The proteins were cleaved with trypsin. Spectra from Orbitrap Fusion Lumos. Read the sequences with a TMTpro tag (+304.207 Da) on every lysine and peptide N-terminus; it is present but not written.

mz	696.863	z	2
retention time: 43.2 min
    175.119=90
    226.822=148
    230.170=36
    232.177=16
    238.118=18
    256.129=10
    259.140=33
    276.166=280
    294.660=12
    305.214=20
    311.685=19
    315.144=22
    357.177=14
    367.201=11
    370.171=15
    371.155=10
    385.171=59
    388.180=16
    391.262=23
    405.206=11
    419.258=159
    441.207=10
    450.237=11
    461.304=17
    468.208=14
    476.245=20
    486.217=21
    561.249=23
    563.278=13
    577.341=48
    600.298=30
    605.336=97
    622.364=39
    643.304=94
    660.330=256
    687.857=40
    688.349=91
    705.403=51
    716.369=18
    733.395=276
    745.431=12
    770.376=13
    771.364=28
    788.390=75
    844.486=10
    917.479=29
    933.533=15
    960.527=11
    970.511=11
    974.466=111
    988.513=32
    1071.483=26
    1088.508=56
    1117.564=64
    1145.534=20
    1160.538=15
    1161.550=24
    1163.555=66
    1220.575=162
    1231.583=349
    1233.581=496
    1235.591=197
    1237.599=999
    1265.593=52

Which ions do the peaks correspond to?
y(2): 276.166
b(3): 733.395
y(6): 660.330
b(1): 419.258
y(8): 974.466
b(2): 605.336
y(6)-NH3: 643.304
parent-NH3(2+): 688.349
y(1): 175.119
y(7): 788.390
b(7): 1117.564
internal PSAE: 385.171
a(3): 705.403
a(2): 577.341
parent-H2O(2+): 687.857
y(2)-NH3: 259.140
b(6): 988.513
b(5): 917.479
y(7)-NH3: 771.364
a(1): 391.262
internal PSAET: 486.217
y(4): 476.245
cleaved tag: 305.214
internal PSA-H2O: 238.118
b(3)-NH3: 716.369
y(3)-NH3: 388.180
y(5): 563.278
y(7)-H2O: 770.376
a(6): 960.527
y(3): 405.206
b(6)-H2O: 970.511
internal PSA: 256.129

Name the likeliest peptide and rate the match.
1. NWQPSAETR	0.99

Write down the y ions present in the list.
y1, y2, y3, y4, y5, y6, y7 and y8.